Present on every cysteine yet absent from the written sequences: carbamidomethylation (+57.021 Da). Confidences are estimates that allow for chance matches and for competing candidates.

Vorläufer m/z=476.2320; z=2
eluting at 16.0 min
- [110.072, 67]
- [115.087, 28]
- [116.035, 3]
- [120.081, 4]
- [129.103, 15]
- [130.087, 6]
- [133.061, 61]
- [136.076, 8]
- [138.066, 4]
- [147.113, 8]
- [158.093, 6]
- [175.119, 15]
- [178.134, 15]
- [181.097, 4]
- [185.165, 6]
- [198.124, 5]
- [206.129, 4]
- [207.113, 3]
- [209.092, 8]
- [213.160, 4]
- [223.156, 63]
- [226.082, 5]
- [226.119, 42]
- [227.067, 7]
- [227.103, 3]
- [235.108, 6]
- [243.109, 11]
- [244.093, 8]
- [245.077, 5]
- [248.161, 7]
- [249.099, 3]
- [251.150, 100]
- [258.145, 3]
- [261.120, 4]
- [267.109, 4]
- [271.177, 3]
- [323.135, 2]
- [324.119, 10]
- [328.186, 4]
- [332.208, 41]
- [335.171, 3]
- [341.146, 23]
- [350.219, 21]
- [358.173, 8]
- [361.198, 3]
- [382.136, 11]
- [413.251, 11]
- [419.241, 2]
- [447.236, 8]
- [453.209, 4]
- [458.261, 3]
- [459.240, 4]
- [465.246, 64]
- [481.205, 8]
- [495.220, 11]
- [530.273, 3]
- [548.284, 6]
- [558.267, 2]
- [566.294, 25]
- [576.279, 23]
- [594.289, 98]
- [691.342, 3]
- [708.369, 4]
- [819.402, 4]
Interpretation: HLVDEPQN [very high, 99%]
Mods: none
Share of listed intensity explained: 75%
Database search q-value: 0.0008
Source protein: Albumin (ALB, P02769)
Position in protein: 402-409
Labelled peaks:
  110.072 imm. H
  116.035 y1-NH3
  133.061 y1
  185.165 int(LV-CO)
  198.124 int(PQ-CO)
  209.092 int(EP-H2O)
  213.160 int(LV)
  223.156 a2
  226.119 int(PQ)
  227.067 int(DE-H2O)
  227.103 int(EP)
  243.109 y2-H2O
  244.093 y2-NH3
  245.077 int(DE)
  251.150 b2
  261.120 y2
  328.186 int(LVD)
  332.208 b3-H2O
  341.146 y3-NH3
  350.219 b3
  358.173 y3
  447.236 b4-H2O
  465.246 b4
  566.294 a5
  576.279 b5-H2O
  594.289 b5
  691.342 b6
  819.402 b7

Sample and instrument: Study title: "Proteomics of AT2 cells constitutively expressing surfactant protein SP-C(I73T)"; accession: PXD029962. Species: Mus musculus. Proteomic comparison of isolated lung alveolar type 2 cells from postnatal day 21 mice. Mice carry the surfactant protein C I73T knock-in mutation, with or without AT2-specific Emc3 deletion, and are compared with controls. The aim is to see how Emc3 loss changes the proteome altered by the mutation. Sample details: strain: C57BL/6J; material: isolated lung alveolar type 2 cells; genotype: Sftpc I73T knock-in with Emc3 deletion in AT2 cells (I73T/CreERT;Emc3 flox/flox). The enzyme used for digestion was trypsin. Fragmentation was carried out by HCD, with Q Exactive HF as the instrument.